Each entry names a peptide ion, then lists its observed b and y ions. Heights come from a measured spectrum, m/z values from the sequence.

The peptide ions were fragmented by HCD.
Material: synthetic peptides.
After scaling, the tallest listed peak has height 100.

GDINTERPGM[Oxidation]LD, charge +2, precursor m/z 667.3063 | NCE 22
247.129 23 y2
286.140 23 b3
400.183 18 b4
501.230 23 b5
524.740 18 y9++
544.245 21 b10++
548.238 100 y5
581.282 33 y10++
600.788 51 b11++
630.273 15 b6
704.340 38 y6
786.374 74 b7
833.382 36 y7
934.430 33 y8
1048.473 36 y9
1087.484 15 b10

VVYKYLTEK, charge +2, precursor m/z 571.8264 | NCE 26
147.113 11 y1
199.144 37 b2
276.155 5 y2
362.207 4 b3
377.203 8 y3
391.226 3 y6++
472.758 65 y7++
490.287 8 y4
522.292 31 y8++
653.350 33 y5
766.450 4 b6
781.445 26 y6
867.497 3 b7
944.509 100 y7
996.540 5 b8
1043.577 9 y8

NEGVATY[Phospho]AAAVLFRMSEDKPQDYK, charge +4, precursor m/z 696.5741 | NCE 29
147.113 4 y1
244.093 49 b2
301.114 43 b3
310.176 39 y2
389.708 2 y6++
400.183 17 b4
471.220 3 b5
552.940 2 y13+++
553.262 2 y4
585.963 3 y14+++
609.642 3 y15+++
633.321 4 y16+++
650.314 13 y5
657.000 3 y17+++
698.830 3 y11++
738.010 12 y18+++
771.692 57 y19+++
772.364 52 y12++
778.409 6 y6
795.371 100 y20+++
815.297 3 b7
828.394 5 y21+++
828.906 28 y13++
847.401 19 y22+++
878.440 21 y14++
886.334 3 b8
913.959 23 y15++
949.477 18 y16++
984.996 22 y17++
1003.440 5 b18++
1028.408 3 b10
1106.511 19 y18++
1116.014 4 b20++
1157.035 11 y19++
1192.553 6 y20++

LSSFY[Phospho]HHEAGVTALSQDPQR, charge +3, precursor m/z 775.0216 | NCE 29
175.119 7 y1
201.123 13 b2
400.230 82 y3
422.220 6 y7++
476.689 2 b7++
508.262 2 y9++
515.257 17 y4
541.211 9 b8++
576.729 15 b9++
605.240 32 b10++
643.316 26 y5
654.774 43 b11++
705.298 23 b12++
730.348 100 y6
740.816 53 b13++
797.359 24 b14++
823.406 4 y15++
840.875 9 b15++
843.432 55 y7
914.469 46 y8
944.921 12 y16++
952.371 4 b7
962.417 20 b17++
1015.517 55 y9
1018.455 10 y17++
1061.971 30 y18++
1105.487 18 y19++
1114.585 2 y10
1152.451 3 b9
1171.607 12 y11
1209.472 6 b10
1242.644 9 y12
1308.541 9 b11

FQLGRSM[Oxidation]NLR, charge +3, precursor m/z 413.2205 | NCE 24
175.119 2 y1
276.134 17 b2
425.222 22 y7++
481.764 100 y8++
545.793 29 y9++

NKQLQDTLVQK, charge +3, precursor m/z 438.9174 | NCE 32
147.113 60 y1
243.145 39 b2
244.166 7 y4++
275.171 65 y2
371.204 75 b3
374.240 100 y3
484.288 54 b4
487.324 65 y4
588.372 48 y5
612.346 4 b5
703.398 75 y6
828.421 4 b7
831.457 5 y7
944.541 7 y8